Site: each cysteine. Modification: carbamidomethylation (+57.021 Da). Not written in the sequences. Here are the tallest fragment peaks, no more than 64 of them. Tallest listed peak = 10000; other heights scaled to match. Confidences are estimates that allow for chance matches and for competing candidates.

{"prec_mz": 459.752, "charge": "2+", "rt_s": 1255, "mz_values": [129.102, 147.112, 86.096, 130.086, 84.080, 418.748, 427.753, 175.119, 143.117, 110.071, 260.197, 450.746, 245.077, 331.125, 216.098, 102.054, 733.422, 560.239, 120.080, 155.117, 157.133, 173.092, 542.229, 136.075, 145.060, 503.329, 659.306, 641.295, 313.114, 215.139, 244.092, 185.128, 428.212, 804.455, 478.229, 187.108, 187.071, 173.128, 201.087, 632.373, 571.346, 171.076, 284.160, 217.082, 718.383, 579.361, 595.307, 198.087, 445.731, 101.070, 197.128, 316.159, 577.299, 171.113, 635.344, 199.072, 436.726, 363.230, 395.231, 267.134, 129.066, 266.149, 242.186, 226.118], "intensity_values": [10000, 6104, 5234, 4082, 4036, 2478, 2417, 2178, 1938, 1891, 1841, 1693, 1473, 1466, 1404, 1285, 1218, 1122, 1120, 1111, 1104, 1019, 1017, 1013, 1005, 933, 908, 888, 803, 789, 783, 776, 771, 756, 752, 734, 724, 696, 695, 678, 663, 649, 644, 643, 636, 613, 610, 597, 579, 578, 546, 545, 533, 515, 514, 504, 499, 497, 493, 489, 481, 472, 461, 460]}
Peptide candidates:
1. (+26)-EKM(ox)EVLK, 0.80
Measured neutral mass: 917.489 Da
Peak assignments: 84.080 -> immonium K-NH3 | 86.096 -> immonium L/I | 102.054 -> immonium E | 129.102 -> y1-H2O | 130.086 -> y1-NH3 | 147.112 -> y1 | 242.186 -> y2-H2O | 260.197 -> y2 | 266.149 -> b2-H2O | 267.134 -> b2-NH3 | 284.160 -> b2 | 427.753 -> precursor-CH4SO(2+) | 450.746 -> precursor-H2O(2+) | 542.229 -> b4-H2O | 560.239 -> b4 | 571.346 -> y5-CH4SO | 595.307 -> b5-CH4SO | 635.344 -> y5 | 641.295 -> b5-H2O | 659.306 -> b5

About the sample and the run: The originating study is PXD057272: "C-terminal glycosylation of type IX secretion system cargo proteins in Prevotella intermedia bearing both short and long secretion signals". Sample: Prevotella intermedia ATCC 25611 = DSM 20706. Sample conditions: strain: ATCC 25611; medium: brain-heart infusion and tryptic soy broth with hemin, vitamin K and cysteine; time: 24 h growth. Cleavage enzyme: trypsin. The data come from Orbitrap Fusion Lumos.